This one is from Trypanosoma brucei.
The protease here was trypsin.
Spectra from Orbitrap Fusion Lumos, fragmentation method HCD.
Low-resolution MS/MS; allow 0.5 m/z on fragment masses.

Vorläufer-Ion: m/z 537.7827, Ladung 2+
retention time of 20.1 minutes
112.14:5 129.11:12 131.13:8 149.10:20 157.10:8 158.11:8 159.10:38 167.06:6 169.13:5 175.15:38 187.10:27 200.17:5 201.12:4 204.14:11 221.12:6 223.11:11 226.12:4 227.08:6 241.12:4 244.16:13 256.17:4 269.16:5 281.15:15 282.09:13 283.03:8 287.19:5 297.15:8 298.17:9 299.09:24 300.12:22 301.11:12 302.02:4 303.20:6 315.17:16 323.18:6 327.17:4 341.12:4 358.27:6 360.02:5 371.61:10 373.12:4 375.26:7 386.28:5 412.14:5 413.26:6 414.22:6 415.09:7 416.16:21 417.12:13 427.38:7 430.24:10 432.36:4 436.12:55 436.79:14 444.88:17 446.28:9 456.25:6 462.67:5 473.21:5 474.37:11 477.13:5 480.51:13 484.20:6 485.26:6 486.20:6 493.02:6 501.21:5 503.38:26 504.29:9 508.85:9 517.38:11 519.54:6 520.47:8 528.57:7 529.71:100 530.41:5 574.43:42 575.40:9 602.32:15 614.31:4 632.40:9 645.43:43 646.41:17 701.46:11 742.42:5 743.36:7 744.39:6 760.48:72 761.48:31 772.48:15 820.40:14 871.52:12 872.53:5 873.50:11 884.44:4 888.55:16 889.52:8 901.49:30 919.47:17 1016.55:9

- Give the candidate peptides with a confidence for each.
  DAQDAASLRK
Conf.: high
Close rivals: none

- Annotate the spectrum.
  129.11,y_1-H2O
159.10,a_2
169.13,b_2-H2O
187.10,b_2
287.19,a_3
297.15,b_3-H2O
298.17,b_3-NH3
303.20,y_2
315.17,b_3
412.14,b_4-H2O
413.26,b_4-NH3
430.24,b_4
444.88,y_8(2+)
473.21,a_5
480.51,y_9(2+)
484.20,b_5-NH3
501.21,b_5
503.38,y_4
504.29,y_4+i
529.71,precursor-NH3(2+)
574.43,y_5
575.40,y_5+i
645.43,y_6
646.41,y_6+i
742.42,y_7-H2O
760.48,y_7
761.48,y_7+i
772.48,b_8
871.52,y_8-NH3
872.53,y_8-NH3+i
888.55,y_8
889.52,y_8+i

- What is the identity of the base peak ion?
  The peak at m/z 529.71 belongs to precursor-NH3(2+), i.e. the whole peptide after loss of ammonia.

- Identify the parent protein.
  Uncharacterized protein (Tb07.26A24.630, Q57X78), residues 257 to 266.

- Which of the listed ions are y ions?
  y2, y4, y5, y6, y7, y8 and y9.

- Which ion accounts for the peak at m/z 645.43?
  m/z 645.43 = y_6; the last 6 residues (AASLRK), charge 1+.